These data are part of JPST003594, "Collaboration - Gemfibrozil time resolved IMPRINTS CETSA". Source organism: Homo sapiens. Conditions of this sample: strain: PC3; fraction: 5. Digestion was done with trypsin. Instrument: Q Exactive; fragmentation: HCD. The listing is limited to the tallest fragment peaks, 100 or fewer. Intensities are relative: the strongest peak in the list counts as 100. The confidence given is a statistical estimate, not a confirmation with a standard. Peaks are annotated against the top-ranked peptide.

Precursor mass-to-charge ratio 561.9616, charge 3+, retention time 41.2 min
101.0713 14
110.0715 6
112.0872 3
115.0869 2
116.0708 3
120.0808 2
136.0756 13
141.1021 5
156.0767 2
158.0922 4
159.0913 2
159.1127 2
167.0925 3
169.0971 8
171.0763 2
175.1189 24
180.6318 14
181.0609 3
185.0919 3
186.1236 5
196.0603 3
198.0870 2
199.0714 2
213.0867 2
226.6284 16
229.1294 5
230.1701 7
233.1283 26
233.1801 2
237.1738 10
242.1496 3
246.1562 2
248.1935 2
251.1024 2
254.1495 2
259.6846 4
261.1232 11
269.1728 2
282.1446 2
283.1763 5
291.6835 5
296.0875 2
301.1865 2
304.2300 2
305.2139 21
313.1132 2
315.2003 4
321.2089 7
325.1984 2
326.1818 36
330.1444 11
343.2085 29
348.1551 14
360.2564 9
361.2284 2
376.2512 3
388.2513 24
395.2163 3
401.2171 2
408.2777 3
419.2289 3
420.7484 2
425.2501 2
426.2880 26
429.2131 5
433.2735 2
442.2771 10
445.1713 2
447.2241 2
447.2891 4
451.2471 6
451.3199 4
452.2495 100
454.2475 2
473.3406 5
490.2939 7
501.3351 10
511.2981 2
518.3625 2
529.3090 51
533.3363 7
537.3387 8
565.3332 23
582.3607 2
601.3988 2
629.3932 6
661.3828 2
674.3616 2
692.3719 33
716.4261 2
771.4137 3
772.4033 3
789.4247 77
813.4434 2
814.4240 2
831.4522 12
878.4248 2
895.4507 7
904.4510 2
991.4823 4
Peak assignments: imm. Q = 101.0713, imm. R-NH3 = 112.0872, imm. Y = 136.0756, internal PA-CO = 141.1021, y1-NH3 = 158.0922, internal PA = 169.0971, y1 = 175.1189, internal DP-CO = 185.0919, internal DP = 213.0867, y2-NH3 = 229.1294, internal PY-CO = 233.1283, internal LQ = 242.1496, y2 = 246.1562, internal YS = 251.1024, internal PY = 261.1232, whole tag = 305.2139, y3-H2O = 325.1984, y3-NH3 = 326.1818, internal PYS-H2O = 330.1444, y3 = 343.2085, internal PYS = 348.1551, y7 2+ = 395.2163, y4-NH3 = 425.2501, y4 = 442.2771, internal PYSV = 447.2241, b1 = 452.2495, b2-CH4SO = 501.3351, y5-H2O = 511.2981, y5 = 529.3090, a2 = 537.3387, b2 = 565.3332, b3-CH4SO = 629.3932, y6-H2O = 674.3616, y6 = 692.3719, b4-CH4SO = 716.4261, y7-H2O = 771.4137, y7-NH3 = 772.4033, y7 = 789.4247, b5-CH4SO = 831.4522, b5-NH3 = 878.4248, b5 = 895.4507, y8 = 904.4510, y9 = 991.4823
ID: (tmtpro)-M(ox)LQSDPYSVPAR 0.99
Modifications: a TMTpro tag on the N-terminus and oxidation on M1; Chemical formula: C67[13C]7H119N17[15N]2O23S; Theoretical neutral mass: 1682.8622 Da; Error: +0.4 ppm; Bonds covered: 11 of 11; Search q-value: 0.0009; Source protein: Vinculin (VCL, P18206); Location: 94-105; Protein's organism: Homo sapiens; Cleavage: one end was not made by the enzyme; Order not fixed by the main ion series: none